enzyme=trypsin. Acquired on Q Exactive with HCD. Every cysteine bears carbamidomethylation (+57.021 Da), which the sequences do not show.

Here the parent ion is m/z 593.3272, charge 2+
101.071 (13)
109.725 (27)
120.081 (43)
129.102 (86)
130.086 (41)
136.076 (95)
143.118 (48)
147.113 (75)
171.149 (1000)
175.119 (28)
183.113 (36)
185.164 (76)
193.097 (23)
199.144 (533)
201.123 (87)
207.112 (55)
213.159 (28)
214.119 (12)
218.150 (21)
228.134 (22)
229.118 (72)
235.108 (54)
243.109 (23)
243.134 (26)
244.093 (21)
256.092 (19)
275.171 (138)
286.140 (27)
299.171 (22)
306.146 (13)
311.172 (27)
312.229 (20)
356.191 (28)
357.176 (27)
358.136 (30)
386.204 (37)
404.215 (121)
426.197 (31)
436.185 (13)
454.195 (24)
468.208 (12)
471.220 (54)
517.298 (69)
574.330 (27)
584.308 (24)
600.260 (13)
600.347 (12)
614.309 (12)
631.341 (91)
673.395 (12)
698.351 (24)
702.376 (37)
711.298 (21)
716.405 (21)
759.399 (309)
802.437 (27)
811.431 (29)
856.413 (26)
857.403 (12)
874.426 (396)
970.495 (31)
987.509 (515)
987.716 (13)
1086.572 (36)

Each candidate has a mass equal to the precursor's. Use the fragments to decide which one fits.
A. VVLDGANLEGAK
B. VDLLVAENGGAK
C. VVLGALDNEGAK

The peptide is VVLDGANLEGAK (A). In terms of matched b and y ions, the counts are 13 for A, 4 for B and 9 for C.

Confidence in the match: 99%
Labelled peaks: 129.102 is y1-H2O+ | 130.086 is y1-NH3+ | 147.113 is y1+ | 171.149 is a2+ | 185.164 is int VL-CO | 199.144 is b2+ | 201.123 is y2-NH3+ | 213.159 is int VL | 218.150 is y2+ | 228.134 is int NL | 229.118 is int LD | 243.109 is int GAN | 243.134 is int LE | 244.093 is int DGA | 275.171 is y3+ | 286.140 is int LDG | 299.171 is int ANL | 312.229 is b3+ | 356.191 is int GANL | 357.176 is int NLE | 358.136 is int DGAN | 386.204 is y4-H2O+ | 404.215 is y4+ | 517.298 is y5+ | 614.309 is y6-NH3+ | 631.341 is y6+ | 702.376 is y7+ | 759.399 is y8+ | 856.413 is y9-H2O+ | 857.403 is y9-NH3+ | 874.426 is y9+ | 987.509 is y10+ | 1086.572 is y11+